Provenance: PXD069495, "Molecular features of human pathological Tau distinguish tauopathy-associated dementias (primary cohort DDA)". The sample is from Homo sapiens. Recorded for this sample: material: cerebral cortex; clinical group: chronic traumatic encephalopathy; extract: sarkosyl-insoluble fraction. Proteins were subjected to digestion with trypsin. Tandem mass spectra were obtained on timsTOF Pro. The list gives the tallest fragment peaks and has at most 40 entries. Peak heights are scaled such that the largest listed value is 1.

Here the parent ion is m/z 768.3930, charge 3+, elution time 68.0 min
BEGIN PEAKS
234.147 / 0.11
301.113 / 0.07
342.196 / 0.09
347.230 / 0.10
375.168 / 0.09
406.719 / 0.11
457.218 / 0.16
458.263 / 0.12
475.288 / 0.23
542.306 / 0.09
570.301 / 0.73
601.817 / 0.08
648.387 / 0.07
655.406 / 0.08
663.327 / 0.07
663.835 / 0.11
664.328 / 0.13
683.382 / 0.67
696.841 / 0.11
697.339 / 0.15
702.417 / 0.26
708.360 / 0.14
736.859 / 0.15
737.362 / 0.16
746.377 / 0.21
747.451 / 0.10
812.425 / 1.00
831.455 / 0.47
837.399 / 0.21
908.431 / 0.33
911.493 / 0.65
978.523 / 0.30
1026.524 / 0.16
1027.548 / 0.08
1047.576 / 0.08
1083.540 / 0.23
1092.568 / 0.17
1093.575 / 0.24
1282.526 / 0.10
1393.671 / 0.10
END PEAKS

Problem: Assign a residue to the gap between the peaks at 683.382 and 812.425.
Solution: Here the gap is 129.043, a match for glutamate (E) with its residue mass of 129.043.

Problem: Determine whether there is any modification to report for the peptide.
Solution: Yes, the following: deamidation on N9.

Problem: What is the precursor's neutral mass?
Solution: Neutral mass: 2302.157 Da; formula: (m/z − 1.00728) × 3.

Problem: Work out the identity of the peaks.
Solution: y2 234.147 | GDQ internal 301.113 | b6 2+ 342.196 | y3 347.230 | b7 2+ 406.719 | b4 457.218 | y4-NH3 458.263 | y4 475.288 | a5 542.306 | b5 570.301 | y10-H2O 2+ 601.817 | b12 2+ 663.327 | b12 2+ iso1 663.835 | b6 683.382 | y12 2+ 696.841 | y12 2+ iso1 697.339 | y6 702.417 | b13 2+ 736.859 | y13-H2O 2+ 737.362 | y13 2+ 746.377 | b7 812.425 | y7 831.455 | b8 911.493 | y8 978.523 | b9 1026.524 | b10 1083.540 | y9 1092.568

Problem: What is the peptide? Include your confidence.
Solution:
1. RGDQILEVN(deam)GQNFENIQLSK | 99%

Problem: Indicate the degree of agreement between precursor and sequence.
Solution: The error is +0.8 ppm, given a calculated m/z of 768.3924.

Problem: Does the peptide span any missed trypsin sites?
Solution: Yes: after R1 (1 in all).

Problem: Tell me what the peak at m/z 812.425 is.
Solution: The annotation at m/z 812.425 is b7, which stands for the first 7 residues (RGDQILE), charge 1+.